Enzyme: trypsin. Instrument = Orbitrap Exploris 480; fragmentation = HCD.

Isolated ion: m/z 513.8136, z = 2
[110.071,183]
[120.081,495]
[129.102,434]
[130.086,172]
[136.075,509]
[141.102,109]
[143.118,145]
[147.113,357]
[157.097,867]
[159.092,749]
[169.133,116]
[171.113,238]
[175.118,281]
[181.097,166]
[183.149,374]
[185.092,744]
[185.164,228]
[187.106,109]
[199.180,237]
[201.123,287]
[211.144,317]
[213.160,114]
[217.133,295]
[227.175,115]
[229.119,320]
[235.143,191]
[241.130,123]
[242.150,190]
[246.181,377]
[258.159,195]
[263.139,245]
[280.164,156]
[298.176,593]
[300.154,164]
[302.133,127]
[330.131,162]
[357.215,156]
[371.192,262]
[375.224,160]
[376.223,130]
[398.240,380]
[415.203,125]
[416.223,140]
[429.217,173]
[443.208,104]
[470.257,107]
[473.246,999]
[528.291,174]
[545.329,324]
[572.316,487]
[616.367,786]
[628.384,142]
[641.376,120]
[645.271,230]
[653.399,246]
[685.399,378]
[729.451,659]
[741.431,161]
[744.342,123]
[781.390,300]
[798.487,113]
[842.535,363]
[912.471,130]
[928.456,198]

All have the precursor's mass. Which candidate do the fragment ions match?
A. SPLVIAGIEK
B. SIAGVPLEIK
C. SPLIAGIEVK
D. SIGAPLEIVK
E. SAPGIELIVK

Answer: C

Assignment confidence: very strong
Matched peaks: 157.10 = a2+ | 616.37 = y6+ | 185.09 = b2+ | 729.45 = y7+ | 298.18 = b3+ | 129.10 = y1-H2O+ | 246.18 = y2+ | 842.54 = y8+ | 147.11 = y1+ | 545.33 = y5+ | 371.19 = internal-AGIE | 242.15 = internal-IAG | 130.09 = y1-NH3+ | 300.15 = internal-GIE | 375.22 = y3+ | 280.16 = b3-H2O+ | 357.22 = y3-H2O+